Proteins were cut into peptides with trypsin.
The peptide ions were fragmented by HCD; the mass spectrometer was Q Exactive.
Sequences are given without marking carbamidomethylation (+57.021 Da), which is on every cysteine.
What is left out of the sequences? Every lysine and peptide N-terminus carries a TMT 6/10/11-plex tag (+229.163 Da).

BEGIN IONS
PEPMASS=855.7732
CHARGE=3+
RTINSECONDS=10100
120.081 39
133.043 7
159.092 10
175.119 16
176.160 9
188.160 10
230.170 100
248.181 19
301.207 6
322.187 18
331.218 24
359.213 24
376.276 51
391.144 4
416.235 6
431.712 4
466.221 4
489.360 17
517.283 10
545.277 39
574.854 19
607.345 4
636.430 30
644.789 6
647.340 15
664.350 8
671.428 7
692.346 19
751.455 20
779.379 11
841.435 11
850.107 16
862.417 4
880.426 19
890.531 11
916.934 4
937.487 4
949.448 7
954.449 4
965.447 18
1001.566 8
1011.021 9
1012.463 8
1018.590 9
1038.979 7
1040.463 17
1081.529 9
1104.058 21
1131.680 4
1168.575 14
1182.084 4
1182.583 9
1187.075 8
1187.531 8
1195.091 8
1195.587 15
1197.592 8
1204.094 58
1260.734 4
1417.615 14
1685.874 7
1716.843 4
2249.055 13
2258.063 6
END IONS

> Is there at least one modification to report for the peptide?
No, none.

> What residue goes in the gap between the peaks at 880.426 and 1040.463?
The step is 160.037; cysteine (C) with carbamidomethylation has residue mass 160.031 and matches it.

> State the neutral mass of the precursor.
Take the m/z, subtract 1.00728, multiply what remains by 3, and you get 2564.298 Da.

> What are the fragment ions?
376.276,y1 +K
489.360,y2 +L
636.430,y3 +F
751.455,y4 +D
574.854,y7^2 +LQR
937.487,y13^2
1011.021,y14^2 +F
1104.058,y16^2 +GE
359.213,b1 +E
416.235,b2 +G
545.277,b3 +E
692.346,b4 +F
779.379,b5 +S
880.426,b6 +T
1040.463,b7 +C
1187.531,b8 +F
1417.615,b10 +TE
965.447,b14^2
1038.979,b15^2 +F
890.531,y5-NH3
1018.590,y6-NH3
1131.680,y7-NH3
862.417,b6-H2O
331.218,a1
517.283,a3
664.350,a4
1012.463,a7
850.107,precursor-NH3^3
120.081,imm F
133.043,imm C(cam)
230.170,tag ion

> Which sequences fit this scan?
- EGEFSTCFTELQRDFLK (firm)

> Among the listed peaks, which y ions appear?
y1, y2, y3, y4, y7, y13, y14 and y16.

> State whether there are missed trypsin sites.
Cleavage did not occur after R13; the total is 1.

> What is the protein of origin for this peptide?
2'-5'-oligoadenylate synthase 1 (OAS1, P00973), residues 183 to 199.

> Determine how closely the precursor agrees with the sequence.
With a calculated m/z of 855.7735, the error comes to -0.4 ppm.